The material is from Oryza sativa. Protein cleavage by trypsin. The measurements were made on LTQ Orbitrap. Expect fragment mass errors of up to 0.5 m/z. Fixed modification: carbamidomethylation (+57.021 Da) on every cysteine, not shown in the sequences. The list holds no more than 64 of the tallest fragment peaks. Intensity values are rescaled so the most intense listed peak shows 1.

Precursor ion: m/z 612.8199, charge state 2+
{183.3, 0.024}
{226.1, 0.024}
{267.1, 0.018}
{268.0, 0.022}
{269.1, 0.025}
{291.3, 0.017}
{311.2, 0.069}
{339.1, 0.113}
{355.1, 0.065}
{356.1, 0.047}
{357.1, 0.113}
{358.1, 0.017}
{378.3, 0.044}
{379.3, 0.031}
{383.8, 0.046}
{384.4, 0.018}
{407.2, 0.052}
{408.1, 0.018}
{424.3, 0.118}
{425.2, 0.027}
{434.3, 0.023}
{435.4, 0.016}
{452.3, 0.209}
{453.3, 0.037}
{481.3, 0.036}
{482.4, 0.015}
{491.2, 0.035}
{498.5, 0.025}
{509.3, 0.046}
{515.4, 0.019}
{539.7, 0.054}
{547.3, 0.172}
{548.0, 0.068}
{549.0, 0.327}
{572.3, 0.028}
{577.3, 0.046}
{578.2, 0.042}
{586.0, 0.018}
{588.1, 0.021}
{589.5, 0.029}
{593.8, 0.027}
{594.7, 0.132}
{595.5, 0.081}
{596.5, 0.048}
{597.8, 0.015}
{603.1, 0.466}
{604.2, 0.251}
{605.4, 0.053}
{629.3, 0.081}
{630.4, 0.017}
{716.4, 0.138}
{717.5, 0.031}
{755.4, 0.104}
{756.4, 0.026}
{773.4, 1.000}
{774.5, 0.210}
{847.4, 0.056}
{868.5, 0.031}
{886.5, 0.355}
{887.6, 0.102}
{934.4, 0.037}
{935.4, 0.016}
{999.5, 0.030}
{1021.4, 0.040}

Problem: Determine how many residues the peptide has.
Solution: Number of residues: 14.

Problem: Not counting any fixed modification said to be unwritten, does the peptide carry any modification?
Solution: No, nothing to report.

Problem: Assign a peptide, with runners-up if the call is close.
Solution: AGPIIGSGGHSSGK, probability 99%

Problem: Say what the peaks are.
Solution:
mz,ion
226.1,b3
291.3,y3
311.2,a4
339.1,b4
378.3,y4
424.3,a5
434.3,b5-H2O
452.3,b5
453.3,b5 iso1
481.3,a6
509.3,b6
515.4,y5
549.0,y12²⁺
572.3,y6
577.3,y13²⁺
629.3,y7
630.4,y7 iso1
716.4,y8
717.5,y8 iso1
755.4,y9-H2O
773.4,y9
774.5,y9 iso1
847.4,b10
868.5,y10-H2O
886.5,y10
887.6,y10 iso1
934.4,b11
935.4,b11 iso1
999.5,y11
1021.4,b12

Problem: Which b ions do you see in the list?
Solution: b3, b4, b5, b6, b10, b11 and b12.

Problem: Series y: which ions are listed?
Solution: y3, y4, y5, y6, y7, y8, y9, y10, y11, y12 and y13.

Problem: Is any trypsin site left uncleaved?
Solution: No site was missed.